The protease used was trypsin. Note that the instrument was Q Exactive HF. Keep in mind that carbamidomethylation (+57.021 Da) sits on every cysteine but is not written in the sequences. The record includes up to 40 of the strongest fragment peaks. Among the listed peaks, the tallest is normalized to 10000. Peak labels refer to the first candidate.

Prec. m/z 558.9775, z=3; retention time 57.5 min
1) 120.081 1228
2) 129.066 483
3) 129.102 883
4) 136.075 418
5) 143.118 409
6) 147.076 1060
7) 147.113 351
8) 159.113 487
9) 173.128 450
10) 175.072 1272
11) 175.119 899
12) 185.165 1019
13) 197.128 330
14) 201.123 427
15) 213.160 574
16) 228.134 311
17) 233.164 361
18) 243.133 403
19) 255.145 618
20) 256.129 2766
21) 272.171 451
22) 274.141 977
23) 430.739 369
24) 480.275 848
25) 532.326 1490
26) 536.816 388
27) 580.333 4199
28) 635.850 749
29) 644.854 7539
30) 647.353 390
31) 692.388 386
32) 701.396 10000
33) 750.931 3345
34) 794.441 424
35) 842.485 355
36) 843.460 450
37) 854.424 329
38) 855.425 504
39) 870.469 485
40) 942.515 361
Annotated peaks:
y1 +R 175.119
y2 +P 272.171
y4 +FL 532.326
y5 +D 647.353
y7++ +GR 430.739
y8++ +V 480.275
y9++ +I 536.816
y10++ +S 580.333
y11++ +E 644.854
y12++ +L 701.396
y13++ +V 750.931
y14++ +S 794.441
b2 +SS 175.072
b3 +V 274.141
y2-NH3 255.145
y8-NH3 942.515
y11-H2O++ 635.850
y12-H2O++ 692.388
b3-H2O 256.129
a2 147.076
internal-SI-CO 173.128
internal-VL-CO 185.165
internal-SI 201.123
internal-VL 213.160
internal-LE 243.133
immonium F 120.081
Candidate sequences:
* SSVLESIVGRDFLPR (99%)
Mods: none | Formula: C74H123N21O23 | Theoretical neutral mass: 1673.9101 Da | Share of listed intensity explained: 87% | Cleavages seen: 12 of 14 | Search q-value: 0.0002 | Residues whose order the peaks leave open: G9-R10, F12-L13